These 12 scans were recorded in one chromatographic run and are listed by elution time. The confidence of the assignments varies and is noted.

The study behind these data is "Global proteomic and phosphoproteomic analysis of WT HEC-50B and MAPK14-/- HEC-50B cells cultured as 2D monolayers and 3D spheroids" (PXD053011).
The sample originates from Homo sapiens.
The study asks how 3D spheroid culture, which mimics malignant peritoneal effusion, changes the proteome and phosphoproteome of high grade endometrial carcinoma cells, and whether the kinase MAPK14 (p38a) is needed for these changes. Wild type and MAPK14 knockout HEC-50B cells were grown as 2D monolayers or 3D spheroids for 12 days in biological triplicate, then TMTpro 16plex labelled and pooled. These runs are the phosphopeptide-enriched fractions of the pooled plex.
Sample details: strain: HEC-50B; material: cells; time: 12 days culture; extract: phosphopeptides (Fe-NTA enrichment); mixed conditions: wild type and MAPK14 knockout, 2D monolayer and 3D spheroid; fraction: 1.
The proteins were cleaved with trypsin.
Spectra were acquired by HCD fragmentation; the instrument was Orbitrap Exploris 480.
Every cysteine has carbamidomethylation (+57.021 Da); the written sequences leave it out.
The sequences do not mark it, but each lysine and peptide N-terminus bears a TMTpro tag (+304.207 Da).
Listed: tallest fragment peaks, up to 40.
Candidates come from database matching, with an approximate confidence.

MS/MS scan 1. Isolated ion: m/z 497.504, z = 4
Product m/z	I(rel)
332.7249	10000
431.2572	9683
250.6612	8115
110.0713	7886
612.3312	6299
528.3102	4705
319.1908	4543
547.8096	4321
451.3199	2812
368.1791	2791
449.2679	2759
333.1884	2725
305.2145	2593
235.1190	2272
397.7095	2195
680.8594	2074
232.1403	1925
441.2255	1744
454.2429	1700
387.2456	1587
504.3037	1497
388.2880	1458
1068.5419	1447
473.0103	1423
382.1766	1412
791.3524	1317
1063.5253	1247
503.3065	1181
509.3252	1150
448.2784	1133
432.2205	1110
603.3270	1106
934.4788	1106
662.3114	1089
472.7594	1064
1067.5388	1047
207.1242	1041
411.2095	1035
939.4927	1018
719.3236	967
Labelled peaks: y1 (451.3199), y3 2+ (332.7249), y7 2+ (547.8096), y8 2+ (612.3312), y9 2+ (680.8594), y9 3+ (454.2429), b4 2+ (382.1766), y8-H2O 2+ (603.3270), b2-H3PO4 (431.2572), b3-H3PO4 (528.3102), b4-H3PO4 2+ (333.1884), b5-H3PO4 2+ (397.7095), b6-H3PO4 2+ (441.2255), parent-H3PO4 4+ (472.7594), int PH-CO (207.1242), int PH (235.1190), imm. H (110.0713), intact tag (305.2145), parent-H3PO4 4+ isotope (473.0103)
Assignment: GS[Phospho]PHESVEDGRK picked at isotope +1
Certainty: confident
Bonds covered: 5 of 11
Neutral mass: 1985.987 Da (M+1 peak)

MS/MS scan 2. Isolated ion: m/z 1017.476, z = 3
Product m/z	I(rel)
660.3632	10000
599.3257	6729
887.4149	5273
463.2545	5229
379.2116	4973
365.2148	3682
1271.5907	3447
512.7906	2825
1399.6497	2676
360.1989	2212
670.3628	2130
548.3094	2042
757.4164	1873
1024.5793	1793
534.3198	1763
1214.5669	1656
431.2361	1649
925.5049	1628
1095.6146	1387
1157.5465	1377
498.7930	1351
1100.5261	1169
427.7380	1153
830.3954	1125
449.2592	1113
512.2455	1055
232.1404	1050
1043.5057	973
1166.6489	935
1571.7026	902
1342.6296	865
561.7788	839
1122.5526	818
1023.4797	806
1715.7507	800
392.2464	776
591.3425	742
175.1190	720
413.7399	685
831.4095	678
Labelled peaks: y1 (175.1190), y2 (232.1404), y4 (360.1989), y5 (431.2361), y7 (599.3257), y8 (670.3628), y9 (830.3954), y10 (887.4149), y12 (1043.5057), y13 (1100.5261), y14 (1157.5465), y15 (1214.5669), y16 (1271.5907), y17 (1342.6296), y18 (1399.6497), y20 (1571.7026), y22 (1715.7507), b1 (392.2464), b3 (534.3198), b4 (591.3425), b8 (1023.4797), b9 (1122.5526), b5-H3PO4 (660.3632), b6-H3PO4 (757.4164), b8-H3PO4 (925.5049), b9-H3PO4 (1024.5793), b10-H3PO4 (1095.6146), b11-H3PO4 (1166.6489)
Assignment: SAAGS[Phospho]PPAVAAAGSGN[Deamidated]GAGGGGGVGCAPAAGAGR
Certainty: probable
Bonds covered: 22 of 33
Neutral mass: 3049.406 Da

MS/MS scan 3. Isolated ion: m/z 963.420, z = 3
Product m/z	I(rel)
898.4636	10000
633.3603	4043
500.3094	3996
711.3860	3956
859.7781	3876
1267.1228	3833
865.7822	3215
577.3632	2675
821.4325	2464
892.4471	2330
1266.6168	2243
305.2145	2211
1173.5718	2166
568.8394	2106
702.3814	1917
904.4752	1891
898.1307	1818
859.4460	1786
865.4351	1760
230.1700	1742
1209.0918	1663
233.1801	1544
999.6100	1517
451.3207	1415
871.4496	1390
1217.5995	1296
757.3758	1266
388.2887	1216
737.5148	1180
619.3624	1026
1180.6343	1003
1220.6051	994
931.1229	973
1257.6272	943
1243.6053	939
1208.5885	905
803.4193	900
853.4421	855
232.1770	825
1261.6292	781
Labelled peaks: b1 (737.5148), b3 (999.6100), b3 2+ (500.3094), b4 2+ (568.8394), b5 2+ (633.3603), y3-H3PO4 (577.3632), y5-H3PO4 (821.4325), b7-H3PO4 2+ (711.3860), intact tag (305.2145)
Assignment: KFDHESS[Phospho]PGT[Phospho]DEDKS[Phospho]G
Certainty: likely
Other contenders: KFDHES[Phospho]SPGT[Phospho]DEDKS[Phospho]G (unlikely)
Neutral mass: 2887.238 Da

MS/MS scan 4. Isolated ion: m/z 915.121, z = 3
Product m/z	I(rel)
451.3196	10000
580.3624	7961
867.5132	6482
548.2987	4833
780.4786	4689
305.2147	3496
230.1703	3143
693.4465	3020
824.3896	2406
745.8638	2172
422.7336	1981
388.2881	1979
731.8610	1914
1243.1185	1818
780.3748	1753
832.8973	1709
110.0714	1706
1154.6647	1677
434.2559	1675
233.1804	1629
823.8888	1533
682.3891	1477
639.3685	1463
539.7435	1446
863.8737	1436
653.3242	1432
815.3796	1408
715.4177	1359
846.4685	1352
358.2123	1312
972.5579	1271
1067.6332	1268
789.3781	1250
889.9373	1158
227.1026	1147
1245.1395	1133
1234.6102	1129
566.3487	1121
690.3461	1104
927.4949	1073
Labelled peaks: y1 (451.3196), y2 (580.3624), y3 (693.4465), y4 (780.4786), y5 (867.5132), y5 2+ (434.2559), y7 (1067.6332), y8 (1154.6647), b4-H3PO4 (715.4177), b4-H3PO4 2+ (358.2123), b5-H3PO4 2+ (422.7336), b10-H3PO4 2+ (653.3242), b12-H3PO4 2+ (745.8638), b13-H3PO4 2+ (789.3781), b14-H3PO4 2+ (832.8973), intact tag (305.2147)
Assignment: RANS[Phospho]EASSSEGQSSLSSLEK picked at isotope +1
Certainty: confident
Bonds covered: 7 of 19
Neutral mass: 2742.341 Da (M+1 peak)

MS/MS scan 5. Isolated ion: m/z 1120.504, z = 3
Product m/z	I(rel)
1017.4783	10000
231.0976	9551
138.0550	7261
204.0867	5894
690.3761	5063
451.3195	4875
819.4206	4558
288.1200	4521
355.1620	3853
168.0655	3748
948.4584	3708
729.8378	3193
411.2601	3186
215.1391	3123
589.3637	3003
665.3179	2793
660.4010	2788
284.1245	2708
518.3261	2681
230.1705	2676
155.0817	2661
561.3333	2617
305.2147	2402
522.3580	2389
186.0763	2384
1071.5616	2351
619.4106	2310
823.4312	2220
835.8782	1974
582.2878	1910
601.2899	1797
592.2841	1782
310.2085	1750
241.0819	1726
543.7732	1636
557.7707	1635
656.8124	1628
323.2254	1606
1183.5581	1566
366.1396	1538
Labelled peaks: y2 (231.0976), y3 (288.1200), b3 (561.3333), b4 (690.3761), b5 (819.4206), b6 (948.4584), b7-H3PO4 (1017.4783), int PGE (284.1245), int APGE (355.1620), int PGEAVQ (582.2878), intact tag (305.2147)
Assignment: GQAEEES[Phospho]PSQEETVAPGEAVQGSVSTTGPD picked at isotope +2
Certainty: possible
Neutral mass: 3358.490 Da (M+2 peak)

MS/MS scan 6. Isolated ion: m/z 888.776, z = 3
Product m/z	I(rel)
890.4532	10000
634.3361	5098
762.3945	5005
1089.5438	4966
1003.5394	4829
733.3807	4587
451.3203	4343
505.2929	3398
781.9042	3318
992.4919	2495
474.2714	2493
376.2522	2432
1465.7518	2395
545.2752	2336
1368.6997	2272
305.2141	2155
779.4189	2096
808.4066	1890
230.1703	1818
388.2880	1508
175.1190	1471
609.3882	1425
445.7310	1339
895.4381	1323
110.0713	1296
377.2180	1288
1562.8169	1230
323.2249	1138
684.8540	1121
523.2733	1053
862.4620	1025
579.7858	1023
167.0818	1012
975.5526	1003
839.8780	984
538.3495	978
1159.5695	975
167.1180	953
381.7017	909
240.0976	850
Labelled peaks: y1 (175.1190), y4 (523.2733), y7 (808.4066), y8 (895.4381), y9 (992.4919), y10 (1089.5438), y10 2+ (545.2752), b1 (376.2522), b2 (505.2929), b3 (634.3361), b4 (762.3945), b5 (890.4532), b6 (1003.5394), y11-H3PO4 2+ (579.7858), y13-H3PO4 (1368.6997), y13-H3PO4 2+ (684.8540), y14-H3PO4 (1465.7518), y14-H3PO4 2+ (733.3807), y15-H3PO4 (1562.8169), y15-H3PO4 2+ (781.9042), a5 (862.4620), imm. H (110.0713), intact tag (305.2141)
Assignment: AEEQQLPPPLS[Phospho]PPSPSTPNHR picked at isotope +1
Certainty: confident
Bonds covered: 12 of 20
Neutral mass: 2663.306 Da (M+1 peak)

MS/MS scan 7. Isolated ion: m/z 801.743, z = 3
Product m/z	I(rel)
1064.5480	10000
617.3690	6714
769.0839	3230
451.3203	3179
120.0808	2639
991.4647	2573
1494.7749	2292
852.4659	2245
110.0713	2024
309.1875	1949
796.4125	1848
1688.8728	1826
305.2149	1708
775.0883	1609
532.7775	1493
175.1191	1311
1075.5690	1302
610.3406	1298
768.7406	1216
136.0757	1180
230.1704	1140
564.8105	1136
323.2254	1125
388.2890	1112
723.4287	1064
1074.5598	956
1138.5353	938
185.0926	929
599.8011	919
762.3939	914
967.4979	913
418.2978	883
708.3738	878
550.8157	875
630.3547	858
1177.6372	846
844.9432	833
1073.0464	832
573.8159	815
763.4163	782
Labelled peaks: y1 (175.1191), y5 (610.3406), y6 (723.4287), y7 (852.4659), y8 (967.4979), y9 (1064.5480), y9 2+ (532.7775), y10 (1177.6372), y13 (1494.7749), y14 2+ (796.4125), y15 (1688.8728), y15 2+ (844.9432), b3-H3PO4 (617.3690), b3-H3PO4 2+ (309.1875), b8-H3PO4 2+ (564.8105), parent-H3PO4 3+ (769.0839), imm. H (110.0713), imm. Y (136.0757), intact tag (305.2149)
Assignment: RSS[Phospho]PPPGYIPDELHQVAR
Certainty: probable
Bonds covered: 10 of 17
Neutral mass: 2402.207 Da

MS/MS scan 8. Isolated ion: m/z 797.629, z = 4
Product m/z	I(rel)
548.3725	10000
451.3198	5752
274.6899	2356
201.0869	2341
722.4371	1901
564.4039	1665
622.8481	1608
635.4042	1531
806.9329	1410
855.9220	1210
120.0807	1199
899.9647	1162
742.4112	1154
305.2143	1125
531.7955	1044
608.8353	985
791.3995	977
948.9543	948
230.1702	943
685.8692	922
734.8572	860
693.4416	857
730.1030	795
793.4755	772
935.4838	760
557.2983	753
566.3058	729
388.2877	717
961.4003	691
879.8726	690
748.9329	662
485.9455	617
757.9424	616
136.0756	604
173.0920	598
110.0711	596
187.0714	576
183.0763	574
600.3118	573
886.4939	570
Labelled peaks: y1 (451.3198), y2 (548.3725), y2 2+ (274.6899), y3 (635.4042), y4 (722.4371), y5 (793.4755), b4 2+ (531.7955), b5-H3PO4 2+ (566.3058), b6-H3PO4 2+ (622.8481), b8-H3PO4 2+ (734.8572), b9-H3PO4 2+ (791.3995), b10-H3PO4 2+ (855.9220), b12-H3PO4 2+ (948.9543), int EA-CO (173.0920), int EA-H2O (183.0763), int EG (187.0714), int EA (201.0869), int S[Phospho]K (600.3118), intact tag (305.2143)
Assignment: SS[Phospho]KAS[Phospho]LGS[Phospho]LEGEAEAEASSPK
Certainty: possible
Other contenders: S[Phospho]SKAS[Phospho]LGS[Phospho]LEGEAEAEASSPK (possible); S[Phospho]S[Phospho]KASLGS[Phospho]LEGEAEAEASSPK (unlikely)
Neutral mass: 3186.487 Da

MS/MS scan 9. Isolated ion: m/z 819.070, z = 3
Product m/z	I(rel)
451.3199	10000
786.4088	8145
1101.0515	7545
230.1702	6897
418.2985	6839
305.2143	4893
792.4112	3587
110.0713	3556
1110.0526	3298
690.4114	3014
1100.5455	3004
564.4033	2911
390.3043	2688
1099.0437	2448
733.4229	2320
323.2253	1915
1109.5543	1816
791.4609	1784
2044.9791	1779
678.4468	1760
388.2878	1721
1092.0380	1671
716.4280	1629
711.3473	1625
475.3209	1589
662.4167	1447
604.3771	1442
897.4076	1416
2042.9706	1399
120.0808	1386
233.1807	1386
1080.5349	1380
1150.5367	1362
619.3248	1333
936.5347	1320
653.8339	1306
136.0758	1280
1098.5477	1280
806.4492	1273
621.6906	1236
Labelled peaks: y1 (451.3199), y2 (564.4033), y3 (678.4468), y5 (936.5347), b1 (418.2985), b2 (604.3771), b3 (733.4229), b6 (1080.5349), a1 (390.3043), intact tag (305.2143)
Assignment: LWESMERS[Phospho]DEENLK picked at isotope +1
Certainty: likely
Other contenders: LWES[Phospho]MERSDEENLK picked at isotope +1 (unlikely)
Neutral mass: 2454.188 Da (M+1 peak)

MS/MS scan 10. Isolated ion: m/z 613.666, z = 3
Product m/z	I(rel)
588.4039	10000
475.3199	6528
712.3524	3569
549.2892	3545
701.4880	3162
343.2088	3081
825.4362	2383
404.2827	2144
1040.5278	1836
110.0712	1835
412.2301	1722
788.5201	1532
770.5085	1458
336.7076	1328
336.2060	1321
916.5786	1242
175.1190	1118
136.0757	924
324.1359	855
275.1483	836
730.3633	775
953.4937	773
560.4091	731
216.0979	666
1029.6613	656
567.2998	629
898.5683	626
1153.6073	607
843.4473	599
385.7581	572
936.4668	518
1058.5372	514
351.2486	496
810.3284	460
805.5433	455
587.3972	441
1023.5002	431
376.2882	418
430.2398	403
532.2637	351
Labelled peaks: y1 (175.1190), y3 (343.2088), y5 2+ (324.1359), y6 (810.3284), b1 (404.2827), b2 (475.3199), b3 (588.4039), b4 (701.4880), b5 (788.5201), b6 (916.5786), b7 (1029.6613), y4-H3PO4 (412.2301), y5-H3PO4 (549.2892), y5-H3PO4 2+ (275.1483), y6-H3PO4 (712.3524), y7-H3PO4 (825.4362), y8-H3PO4 (953.4937), y9-H3PO4 (1040.5278), y10-H3PO4 (1153.6073), b5-H2O (770.5085), b6-H2O (898.5683), a1 (376.2882), a3 (560.4091), int SQ (216.0979), imm. H (110.0712), imm. Y (136.0757)
Assignment: VALLSQLYHS[Phospho]PAR
Certainty: confident
Bonds covered: 10 of 12
Neutral mass: 1837.976 Da

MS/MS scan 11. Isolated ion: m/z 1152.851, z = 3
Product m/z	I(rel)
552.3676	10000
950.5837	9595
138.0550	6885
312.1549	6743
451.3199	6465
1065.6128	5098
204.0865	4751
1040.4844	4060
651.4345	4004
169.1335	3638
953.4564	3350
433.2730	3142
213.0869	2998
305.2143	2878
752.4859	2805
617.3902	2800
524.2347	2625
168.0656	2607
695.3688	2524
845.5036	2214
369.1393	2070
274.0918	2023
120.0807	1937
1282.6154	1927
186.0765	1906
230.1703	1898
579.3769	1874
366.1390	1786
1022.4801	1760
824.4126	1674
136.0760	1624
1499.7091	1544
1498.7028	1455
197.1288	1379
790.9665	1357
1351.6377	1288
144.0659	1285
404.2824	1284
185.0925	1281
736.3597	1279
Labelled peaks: y1 (451.3199), y2 (552.3676), y3 (651.4345), y4 (752.4859), y6 (950.5837), y7 (1065.6128), b1 (433.2730), b3 (695.3688), b4 (824.4126), b5 (953.4564), b6 (1040.4844), b8 (1282.6154), b6-H2O (1022.4801), b9-H3PO4 (1351.6377), b10-H3PO4 (1498.7028), int PV-CO (169.1335), int PD-CO (185.0925), int PV (197.1288), int PD (213.0869), int DPV (312.1549), int PDPVD (524.2347), imm. F (120.0807), intact tag (305.2143), b10-H3PO4 isotope (1499.7091)
Assignment: QFDEESLES[Phospho]FSS[Phospho]MPDPVDPTTVTK picked at isotope +2
Certainty: possible
Other contenders: QFDEESLES[Phospho]FS[Phospho]SMPDPVDPTTVTK picked at isotope +2 (unlikely); QFDEESLESFS[Phospho]S[Phospho]MPDPVDPTTVTK picked at isotope +2 (unlikely)
Neutral mass: 3455.531 Da (M+2 peak)

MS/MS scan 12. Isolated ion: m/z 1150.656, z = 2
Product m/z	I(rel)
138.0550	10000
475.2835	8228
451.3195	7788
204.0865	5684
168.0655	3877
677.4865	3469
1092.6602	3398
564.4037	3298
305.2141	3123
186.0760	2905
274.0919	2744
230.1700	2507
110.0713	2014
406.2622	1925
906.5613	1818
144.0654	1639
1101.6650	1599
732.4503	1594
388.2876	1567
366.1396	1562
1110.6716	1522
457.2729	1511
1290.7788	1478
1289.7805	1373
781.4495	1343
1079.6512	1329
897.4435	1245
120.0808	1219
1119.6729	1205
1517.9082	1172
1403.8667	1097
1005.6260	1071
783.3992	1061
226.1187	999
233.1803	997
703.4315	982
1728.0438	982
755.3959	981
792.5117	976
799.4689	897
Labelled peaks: y1 (451.3195), y2 (564.4037), y3 (677.4865), y4 (792.5117), y5 (906.5613), y6 (1005.6260), y7 (1119.6729), y9 (1289.7805), b1 (406.2622), b4 (783.3992), b5 (897.4435), y7-H2O (1101.6650), b2-H3PO4 (475.2835), b5-H3PO4 (799.4689), intact tag (305.2141), y9 isotope (1290.7788)
Assignment: TS[Phospho]PINLGLNVNDLLK picked at isotope +1
Certainty: confident
Bonds covered: 11 of 14
Neutral mass: 2299.297 Da (M+1 peak)